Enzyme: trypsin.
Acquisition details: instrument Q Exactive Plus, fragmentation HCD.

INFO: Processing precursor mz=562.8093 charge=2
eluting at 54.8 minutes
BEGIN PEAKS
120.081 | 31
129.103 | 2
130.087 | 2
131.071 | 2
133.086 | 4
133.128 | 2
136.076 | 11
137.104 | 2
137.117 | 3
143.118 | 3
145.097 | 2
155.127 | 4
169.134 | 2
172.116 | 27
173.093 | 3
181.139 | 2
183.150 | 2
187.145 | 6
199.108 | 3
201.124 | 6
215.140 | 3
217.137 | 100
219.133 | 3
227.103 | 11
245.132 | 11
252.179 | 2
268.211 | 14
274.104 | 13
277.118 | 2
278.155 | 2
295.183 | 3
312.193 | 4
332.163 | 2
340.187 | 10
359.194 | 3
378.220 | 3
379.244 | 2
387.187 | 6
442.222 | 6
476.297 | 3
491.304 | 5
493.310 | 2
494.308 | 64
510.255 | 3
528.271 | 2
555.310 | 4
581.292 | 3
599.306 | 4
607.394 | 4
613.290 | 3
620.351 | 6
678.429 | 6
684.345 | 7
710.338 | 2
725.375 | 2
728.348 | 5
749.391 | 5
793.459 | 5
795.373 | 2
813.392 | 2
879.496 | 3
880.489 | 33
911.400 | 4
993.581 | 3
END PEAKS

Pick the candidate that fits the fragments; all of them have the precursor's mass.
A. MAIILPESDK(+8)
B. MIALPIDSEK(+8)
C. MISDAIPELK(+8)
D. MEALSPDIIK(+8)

C, peptide MISDAIPELK(+8).

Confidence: 0.99
Fragment ions: 217.14 -> a2, 494.31 -> y4, 880.49 -> y8, 268.21 -> y2, 274.10 -> int SDA, 227.10 -> int PE, 245.13 -> b2, 340.19 -> int IPE, 201.12 -> int IS, 678.43 -> y6, 387.19 -> int ISDA, 793.46 -> y7, 155.13 -> y1, 607.39 -> y5, 993.58 -> y9, 137.12 -> y1-H2O, 199.11 -> int PE-CO, 476.30 -> y4-H2O, 379.24 -> y3-H2O, 332.16 -> b3